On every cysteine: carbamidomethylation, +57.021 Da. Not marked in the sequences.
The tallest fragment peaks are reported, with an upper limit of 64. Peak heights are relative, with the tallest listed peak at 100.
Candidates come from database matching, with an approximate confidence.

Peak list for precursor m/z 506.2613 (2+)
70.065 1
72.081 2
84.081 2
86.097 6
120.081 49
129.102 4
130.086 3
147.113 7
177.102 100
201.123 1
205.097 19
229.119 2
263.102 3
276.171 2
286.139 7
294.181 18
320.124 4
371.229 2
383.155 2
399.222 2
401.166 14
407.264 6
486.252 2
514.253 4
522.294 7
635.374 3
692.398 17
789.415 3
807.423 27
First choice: GFDGLDIFK
Match probability: 0.99
PTMs: none; Chemical formula: C48H70N10O14; Error: +0.7 ppm; Matched intensity: 96%; Cleavages seen: 7 of 8; Protein match: Ecp2 effector protein-like domain-containing protein (SMACR_07464, A0A8S8ZJ77); Protein's organism: Sordaria macrospora; Measured neutral mass: 1010.508 Da
Ion assignments: y(1) +K (147.113); y(2) +F (294.181); y(3) +I (407.264); y(4) +D (522.294); y(5) +L (635.374); y(6) +G (692.398); y(7) +D (807.423); b(2) +GF (205.097); b(3) +D (320.124); y(1)-H2O (129.102); y(1)-NH3 (130.086); y(2)-H2O (276.171); y(7)-H2O (789.415); a(2) (177.102); internal LD-CO (201.123); internal LD (229.119); internal FD (263.102); internal DGL (286.139); internal GLDI (399.222); internal DGLD (401.166); imm. K-NH3 (84.081); imm. L/I (86.097); imm. F (120.081)

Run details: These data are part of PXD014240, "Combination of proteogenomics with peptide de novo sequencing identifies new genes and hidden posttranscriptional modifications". Organism(s): Sordaria macrospora. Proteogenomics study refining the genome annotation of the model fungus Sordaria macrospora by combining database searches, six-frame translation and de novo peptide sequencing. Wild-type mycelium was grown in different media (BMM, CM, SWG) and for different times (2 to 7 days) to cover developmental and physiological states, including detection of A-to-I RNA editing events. Recorded for this sample: strain: R19027 (wild type); genotype: wild type; genome: PRJNA391581; material: mycelium; time: 7 days; medium: BMM liquid medium; method: trypsin digestion, pH 8. Cleaved with trypsin.